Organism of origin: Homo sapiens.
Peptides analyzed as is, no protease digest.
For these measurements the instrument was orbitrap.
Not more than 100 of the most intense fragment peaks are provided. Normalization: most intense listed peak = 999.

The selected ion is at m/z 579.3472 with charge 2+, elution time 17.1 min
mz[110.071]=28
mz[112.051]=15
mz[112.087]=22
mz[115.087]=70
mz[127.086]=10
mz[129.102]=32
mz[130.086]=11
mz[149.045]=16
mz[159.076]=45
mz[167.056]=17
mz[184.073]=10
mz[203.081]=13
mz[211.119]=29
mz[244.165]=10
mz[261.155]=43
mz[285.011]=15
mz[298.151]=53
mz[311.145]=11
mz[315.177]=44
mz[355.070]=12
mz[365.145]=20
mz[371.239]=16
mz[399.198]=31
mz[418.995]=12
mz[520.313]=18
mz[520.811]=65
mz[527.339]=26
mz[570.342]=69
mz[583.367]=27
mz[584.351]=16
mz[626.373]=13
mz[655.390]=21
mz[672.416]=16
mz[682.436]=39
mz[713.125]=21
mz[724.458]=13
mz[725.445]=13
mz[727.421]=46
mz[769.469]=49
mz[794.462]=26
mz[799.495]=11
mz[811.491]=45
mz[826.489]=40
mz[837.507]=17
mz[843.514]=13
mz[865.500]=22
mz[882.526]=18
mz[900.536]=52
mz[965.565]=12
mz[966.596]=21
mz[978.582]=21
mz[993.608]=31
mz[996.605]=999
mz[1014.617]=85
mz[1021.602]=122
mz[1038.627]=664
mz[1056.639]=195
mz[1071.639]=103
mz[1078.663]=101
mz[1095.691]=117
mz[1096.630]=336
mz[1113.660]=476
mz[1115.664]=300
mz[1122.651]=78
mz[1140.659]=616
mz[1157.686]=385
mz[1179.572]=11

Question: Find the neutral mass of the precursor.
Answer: Neutral mass = 2 × (m/z − 1.00728) = 1156.680 Da.

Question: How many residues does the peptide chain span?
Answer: It contains 11 residues.

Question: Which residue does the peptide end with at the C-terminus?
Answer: Residue: threonine (T).

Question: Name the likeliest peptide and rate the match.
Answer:
* SARVGLARART 99%

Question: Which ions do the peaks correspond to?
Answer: y8+ (843.514) | b2+ (159.076) | b3+ (315.177) | b6+ (584.351) | b7+ (655.390) | b8+ (811.491) | b9+ (882.526) | b10+ (1038.627) | y7-NH3+ (727.421) | y8-NH3+ (826.489) | b3-NH3+ (298.151) | b8-NH3+ (794.462) | b9-NH3+ (865.500) | b10-NH3+ (1021.602) | precursor-H2O++ (570.342) | precursor+ (1157.686) | imm. R-NH3 (112.087)